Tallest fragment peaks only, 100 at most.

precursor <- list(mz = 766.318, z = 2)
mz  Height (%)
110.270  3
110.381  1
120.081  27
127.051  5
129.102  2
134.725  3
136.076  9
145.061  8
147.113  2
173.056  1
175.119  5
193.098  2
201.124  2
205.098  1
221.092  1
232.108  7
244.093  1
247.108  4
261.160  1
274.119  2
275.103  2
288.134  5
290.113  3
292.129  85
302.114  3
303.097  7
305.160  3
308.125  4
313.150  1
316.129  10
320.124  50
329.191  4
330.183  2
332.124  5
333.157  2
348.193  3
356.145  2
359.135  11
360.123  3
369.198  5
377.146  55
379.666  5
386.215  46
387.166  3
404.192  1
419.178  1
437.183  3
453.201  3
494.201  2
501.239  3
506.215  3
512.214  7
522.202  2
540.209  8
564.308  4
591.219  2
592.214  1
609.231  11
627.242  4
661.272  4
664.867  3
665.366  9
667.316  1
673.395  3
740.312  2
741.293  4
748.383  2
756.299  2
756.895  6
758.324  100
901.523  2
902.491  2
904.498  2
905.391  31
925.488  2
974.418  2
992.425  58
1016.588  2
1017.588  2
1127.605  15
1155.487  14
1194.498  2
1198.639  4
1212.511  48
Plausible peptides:
1. (+57.02)-DFGYSFPC(+57.02)DGPGR 45%
2. D(+57.02)FGYSFPC(+57.02)DGPGR 40%
3. other 15%
Labelled peaks for the first candidate: [(758.32, "y7"), (292.13, "a2"), (992.43, "y9"), (377.15, "b3"), (320.12, "b2"), (1212.51, "y11"), (386.22, "y4"), (905.39, "y8"), (120.08, "immonium F"), (1155.49, "y10"), (359.14, "b3-H2O"), (609.23, "b5-H2O"), (136.08, "immonium Y"), (540.21, "b4"), (145.06, "a1"), (512.21, "a4"), (175.12, "y1"), (379.67, "y7²⁺"), (661.27, "y6"), (627.24, "b5"), (308.13, "internal-GYS"), (741.29, "y7-NH3"), (329.19, "y3"), (501.24, "y5"), (290.11, "internal-GYS-H2O"), (302.11, "b2-H2O"), (453.20, "y8²⁺"), (193.10, "internal-GY-CO"), (756.30, "b6-H2O"), (1194.50, "y11-H2O"), (974.42, "y9-H2O"), (740.31, "y7-H2O"), (522.20, "b4-H2O"), (173.06, "b1"), (205.10, "internal-FG"), (221.09, "internal-GY")]

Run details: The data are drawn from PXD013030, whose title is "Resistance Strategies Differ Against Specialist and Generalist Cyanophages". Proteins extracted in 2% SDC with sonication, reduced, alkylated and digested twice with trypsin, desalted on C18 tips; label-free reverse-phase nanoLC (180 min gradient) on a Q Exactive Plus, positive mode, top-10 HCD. Sample conditions: organism: Synechococcus; treatment: cyanophage infection. Peptides were produced with trypsin as the protease. Acquired with HCD fragmentation.